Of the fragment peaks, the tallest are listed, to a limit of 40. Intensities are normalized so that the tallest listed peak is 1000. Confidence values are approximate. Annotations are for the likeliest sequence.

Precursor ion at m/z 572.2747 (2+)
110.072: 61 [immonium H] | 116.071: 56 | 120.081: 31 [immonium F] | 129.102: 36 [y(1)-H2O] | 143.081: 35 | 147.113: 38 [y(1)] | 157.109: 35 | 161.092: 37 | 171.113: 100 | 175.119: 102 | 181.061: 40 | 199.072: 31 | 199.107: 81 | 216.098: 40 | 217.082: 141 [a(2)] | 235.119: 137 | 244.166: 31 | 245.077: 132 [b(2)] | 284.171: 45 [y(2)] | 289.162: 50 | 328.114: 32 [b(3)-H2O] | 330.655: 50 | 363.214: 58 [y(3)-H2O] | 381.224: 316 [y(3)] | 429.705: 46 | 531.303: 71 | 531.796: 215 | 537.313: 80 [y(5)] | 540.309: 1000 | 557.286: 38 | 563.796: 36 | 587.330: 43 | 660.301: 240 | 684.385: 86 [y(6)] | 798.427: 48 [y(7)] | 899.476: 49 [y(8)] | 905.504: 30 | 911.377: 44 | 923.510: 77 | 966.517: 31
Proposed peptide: DETNFGVPHK
Estimated confidence: 99%
Theoretical neutral mass: 1142.5356 Da | Precursor mass error: -0.7 ppm | Backbone bonds with an ion: 7 of 9 | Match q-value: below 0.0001

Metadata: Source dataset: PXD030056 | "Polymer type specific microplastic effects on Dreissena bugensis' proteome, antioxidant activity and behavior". The material is from Dreissena rostriformis bugensis. Quagga mussels (Dreissena bugensis) were exposed for nine days to microplastic particles of polyamide, polyethylene terephthalate, polystyrene or polylactic acid, or to ground mussel shell as a natural particle control. Behaviour, antioxidant enzyme activity and the digestive gland proteome were compared between exposure groups. Recorded for this sample: material: digestive gland. Enzyme: trypsin. Instrument used: Q Exactive HF-X.